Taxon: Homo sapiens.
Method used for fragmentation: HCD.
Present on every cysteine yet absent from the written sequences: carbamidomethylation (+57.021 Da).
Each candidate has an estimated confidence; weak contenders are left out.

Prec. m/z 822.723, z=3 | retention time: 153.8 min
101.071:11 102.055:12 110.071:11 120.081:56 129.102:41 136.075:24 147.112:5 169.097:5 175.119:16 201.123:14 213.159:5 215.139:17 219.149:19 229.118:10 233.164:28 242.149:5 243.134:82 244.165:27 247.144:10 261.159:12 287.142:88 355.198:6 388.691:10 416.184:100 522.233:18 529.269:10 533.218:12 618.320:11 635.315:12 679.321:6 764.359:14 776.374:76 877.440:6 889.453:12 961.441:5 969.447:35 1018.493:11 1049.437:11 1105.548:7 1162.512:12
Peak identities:
mz,ion
147.112,y1
244.165,y2
679.321,y5
776.374,y6
388.691,y6(2+)
889.453,y7
1018.493,y8
969.447,y18(2+)
287.142,b2
416.184,b3
529.269,b4
129.102,y1-H2O
355.198,y3-NH3
215.139,internal LE-CO
243.134,internal LE
533.218,internal PFCQ
101.071,imm(Q)
102.055,imm(E)
120.081,imm(F)
Possible sequences:
1) [Acetyl]-MLELPGTSSSSTSQELPFCQPK [90%]
Elemental formula: C105H168N26O38S2
Monoisotopic mass: 2465.1454 Da
Matched intensity: 70%
Bonds covered: 9 of 21
Protein: Histone-lysine N-methyltransferase, H3 lysine-36 specific (NSD1, Q96L73)
Residues: 292-313
Taxon: Homo sapiens